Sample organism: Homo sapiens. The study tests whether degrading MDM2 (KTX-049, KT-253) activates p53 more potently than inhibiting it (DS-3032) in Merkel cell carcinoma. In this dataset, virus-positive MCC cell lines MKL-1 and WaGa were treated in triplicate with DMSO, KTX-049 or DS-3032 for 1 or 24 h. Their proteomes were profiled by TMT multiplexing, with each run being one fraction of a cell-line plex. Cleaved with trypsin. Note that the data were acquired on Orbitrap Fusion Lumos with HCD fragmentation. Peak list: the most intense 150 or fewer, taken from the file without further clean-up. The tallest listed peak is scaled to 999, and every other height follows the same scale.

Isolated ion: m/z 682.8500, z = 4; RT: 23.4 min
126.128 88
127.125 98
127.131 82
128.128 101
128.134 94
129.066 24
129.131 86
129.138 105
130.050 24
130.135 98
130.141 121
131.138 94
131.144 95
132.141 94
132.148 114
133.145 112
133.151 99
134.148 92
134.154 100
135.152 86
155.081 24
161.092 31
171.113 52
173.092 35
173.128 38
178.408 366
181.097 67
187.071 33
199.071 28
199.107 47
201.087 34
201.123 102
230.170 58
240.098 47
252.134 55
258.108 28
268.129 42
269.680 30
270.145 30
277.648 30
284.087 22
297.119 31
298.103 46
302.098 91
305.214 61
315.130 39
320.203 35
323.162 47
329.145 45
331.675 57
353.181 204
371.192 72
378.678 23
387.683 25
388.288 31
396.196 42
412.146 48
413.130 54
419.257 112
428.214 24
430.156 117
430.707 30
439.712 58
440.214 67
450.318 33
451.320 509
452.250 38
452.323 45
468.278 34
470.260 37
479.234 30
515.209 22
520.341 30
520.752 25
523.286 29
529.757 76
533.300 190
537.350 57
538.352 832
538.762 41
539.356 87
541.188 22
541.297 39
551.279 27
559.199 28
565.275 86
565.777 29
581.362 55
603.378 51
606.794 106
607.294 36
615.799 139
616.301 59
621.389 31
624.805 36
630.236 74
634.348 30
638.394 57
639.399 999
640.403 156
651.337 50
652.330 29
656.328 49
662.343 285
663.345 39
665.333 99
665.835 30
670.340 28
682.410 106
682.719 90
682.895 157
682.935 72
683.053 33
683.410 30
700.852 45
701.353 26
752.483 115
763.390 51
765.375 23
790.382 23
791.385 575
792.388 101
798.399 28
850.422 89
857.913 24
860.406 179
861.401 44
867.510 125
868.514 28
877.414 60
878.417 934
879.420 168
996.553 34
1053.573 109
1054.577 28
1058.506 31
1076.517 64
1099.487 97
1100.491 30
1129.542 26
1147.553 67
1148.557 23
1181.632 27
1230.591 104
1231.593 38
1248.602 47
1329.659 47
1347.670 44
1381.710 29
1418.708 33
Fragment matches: [(451.32, "y1"), (538.35, "y2"), (269.68, "y2 2+"), (639.40, "y3"), (320.20, "y3 2+"), (752.48, "y4"), (867.51, "y5"), (996.55, "y6"), (1053.57, "y7"), (1181.63, "y8"), (1381.71, "y10"), (419.26, "b1"), (533.30, "b2"), (662.34, "b3"), (791.39, "b4"), (878.42, "b5"), (1076.52, "b7"), (1147.55, "b8"), (1248.60, "b9"), (1347.67, "b10"), (1418.71, "b11"), (520.34, "y2-H2O"), (621.39, "y3-H2O"), (860.41, "b5-H2O"), (1058.51, "b7-H2O"), (1129.54, "b8-H2O"), (1230.59, "b9-H2O"), (1329.66, "b10-H2O"), (634.35, "a3"), (763.39, "a4"), (850.42, "a5"), (155.08, "int(TA-H2O)"), (171.11, "int(VA)"), (173.09, "int(TA)"), (173.13, "int(TV-CO)"), (181.10, "int(PT-H2O)"), (187.07, "int(GE)"), (199.11, "int(PT)"), (201.09, "int(AE)"), (201.12, "int(TV)"), (240.10, "int(EQ-H2O)"), (252.13, "int(PTA-H2O)"), (258.11, "int(EQ)"), (270.15, "int(PTA)"), (284.09, "int(GED-H2O)"), (297.12, "int(EQG-H2O)"), (302.10, "int(GED)"), (315.13, "int(EQG)"), (329.15, "int(AEQ)"), (371.19, "int(PTAT)"), (428.21, "int(VAEQ)"), (430.16, "int(QGED)"), (470.26, "int(PTATV)"), (541.30, "int(PTATVA)"), (305.21, "intact tag"), (126.13, "tag reporter"), (127.13, "tag reporter"), (127.13, "tag reporter"), (128.13, "tag reporter"), (128.13, "tag reporter"), (129.13, "tag reporter"), (129.14, "tag reporter"), (130.14, "tag reporter"), (130.14, "tag reporter"), (131.14, "tag reporter"), (131.14, "tag reporter"), (132.14, "tag reporter"), (132.15, "tag reporter"), (133.15, "tag reporter"), (133.15, "tag reporter"), (134.15, "tag reporter"), (134.15, "tag reporter"), (135.15, "tag reporter"), (452.32, "y1 M+1"), (539.36, "y2 M+1"), (640.40, "y3 M+1"), (663.35, "b3 M+1"), (792.39, "b4 M+1"), (868.51, "y5 M+1"), (879.42, "b5 M+1"), (1054.58, "y7 M+1"), (1148.56, "b8 M+1"), (1231.59, "b9-H2O M+1")]
Peptide candidates:
#1 (tmtpro)-NNEESPTATVAEQGEDITSK(tmtpro), probability 0.99
Mods: a TMTpro tag on the N-terminus and a TMTpro tag on K20
Monoisotopic mass: 2727.3696 Da
Matched intensity: 72%
Species: Homo sapiens